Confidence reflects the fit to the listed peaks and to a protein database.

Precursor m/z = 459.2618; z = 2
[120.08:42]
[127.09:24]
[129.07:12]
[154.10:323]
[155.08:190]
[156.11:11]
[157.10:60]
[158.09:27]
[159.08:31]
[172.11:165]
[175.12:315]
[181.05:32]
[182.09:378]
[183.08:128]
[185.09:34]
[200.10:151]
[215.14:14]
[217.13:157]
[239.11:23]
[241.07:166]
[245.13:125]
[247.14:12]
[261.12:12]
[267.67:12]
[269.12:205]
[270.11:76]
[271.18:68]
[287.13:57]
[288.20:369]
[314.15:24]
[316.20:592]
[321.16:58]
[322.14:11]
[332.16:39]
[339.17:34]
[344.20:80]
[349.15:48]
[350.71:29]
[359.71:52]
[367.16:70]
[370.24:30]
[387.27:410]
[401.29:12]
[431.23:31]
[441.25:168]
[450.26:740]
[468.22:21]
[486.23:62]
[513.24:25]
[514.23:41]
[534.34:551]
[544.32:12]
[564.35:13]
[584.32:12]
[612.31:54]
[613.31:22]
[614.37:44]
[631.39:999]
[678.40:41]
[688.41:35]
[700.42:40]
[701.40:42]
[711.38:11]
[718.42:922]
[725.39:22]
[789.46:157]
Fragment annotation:
y1 +R	175.12
y2 +L	288.20
y3 +V	387.27
y4 +F	534.34
y4(2+)	267.67
y5 +P	631.39
y5(2+)	316.20
y6 +S	718.42
y6(2+)	359.71
y7 +A	789.46
b2 +QA	200.10
b3 +S	287.13
y1-NH3	158.09
y2-NH3	271.18
y3-NH3	370.24
y5-NH3	614.37
y6-H2O	700.42
y6-H2O(2+)	350.71
b2-H2O	182.09
b2-NH3	183.08
b3-H2O	269.12
b3-NH3	270.11
b4-NH3	367.16
b5-H2O	513.24
b5-NH3	514.23
b6-H2O	612.31
b7-H2O	725.39
a2	172.11
prec-H2O(2+)	450.26
SP-CO internal	157.10
AS internal	159.08
SP internal	185.09
PF-CO internal	217.13
PF internal	245.13
FV internal	247.14
SPF-H2O internal	314.15
SPF internal	332.16
PFV internal	344.20
SPFV internal	431.23
F immonium	120.08
Top hit: QASPFVLR
Chance of being right: 99%
Close rivals: none found
Mods: none | Elemental formula: C42H68N12O11 | Intensity explained: 84% | Source protein: Mediator of RNA polymerase II transcription subunit 18 (MED18, Q9BUE0) | Neutral mass: 916.509 Da | Residues whose order the peaks leave open: none

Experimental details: The sample was taken from Homo sapiens. The technique used to fragment the peptides was HCD.